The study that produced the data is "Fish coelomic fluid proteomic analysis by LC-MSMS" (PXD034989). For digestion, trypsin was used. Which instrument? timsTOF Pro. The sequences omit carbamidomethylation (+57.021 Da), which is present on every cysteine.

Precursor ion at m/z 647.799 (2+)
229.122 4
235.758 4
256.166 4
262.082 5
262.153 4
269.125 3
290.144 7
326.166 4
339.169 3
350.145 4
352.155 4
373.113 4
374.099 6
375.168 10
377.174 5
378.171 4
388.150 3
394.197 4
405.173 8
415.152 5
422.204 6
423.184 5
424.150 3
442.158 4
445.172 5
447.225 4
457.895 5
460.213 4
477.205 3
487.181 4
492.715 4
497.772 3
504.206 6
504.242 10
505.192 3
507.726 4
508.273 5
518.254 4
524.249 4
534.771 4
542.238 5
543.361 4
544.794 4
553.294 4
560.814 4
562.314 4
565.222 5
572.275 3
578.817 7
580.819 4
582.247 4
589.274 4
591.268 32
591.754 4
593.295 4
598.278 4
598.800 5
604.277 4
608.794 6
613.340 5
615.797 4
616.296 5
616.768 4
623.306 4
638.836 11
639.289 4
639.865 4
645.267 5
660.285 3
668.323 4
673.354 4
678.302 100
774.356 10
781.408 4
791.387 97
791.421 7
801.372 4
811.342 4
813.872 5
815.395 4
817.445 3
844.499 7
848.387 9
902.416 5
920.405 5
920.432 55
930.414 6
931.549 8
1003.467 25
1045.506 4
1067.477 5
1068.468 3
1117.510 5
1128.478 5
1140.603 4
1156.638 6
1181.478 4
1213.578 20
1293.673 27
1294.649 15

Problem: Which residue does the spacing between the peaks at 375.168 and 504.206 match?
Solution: The step is 129.038; glutamate (E) has residue mass 129.043 and matches it.

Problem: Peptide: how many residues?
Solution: 11 residues long.

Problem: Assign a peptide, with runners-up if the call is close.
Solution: LNM(+15.99)ELSSVDDR
Estimated confidence: 99%
Runners-up: n/a

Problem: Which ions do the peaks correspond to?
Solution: [(678.302, "y6"), (791.387, "y7"), (920.432, "y8"), (591.268, "y5"), (1003.467, "y9-CH4SO"), (375.168, "b3"), (504.242, "y4"), (774.356, "y7-NH3"), (405.173, "y3"), (290.144, "y2"), (504.206, "b4"), (902.416, "y8-H2O"), (1067.477, "y9"), (1117.510, "y10-CH4SO"), (616.296, "prec-CH4SO++ isotope"), (553.294, "b5-CH4SO"), (639.289, "prec-NH3++"), (615.797, "prec-CH4SO++"), (487.181, "b4-NH3"), (582.247, "y10-H2O++"), (660.285, "y6-H2O"), (388.150, "y3-NH3")]

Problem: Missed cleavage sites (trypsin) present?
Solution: None were missed.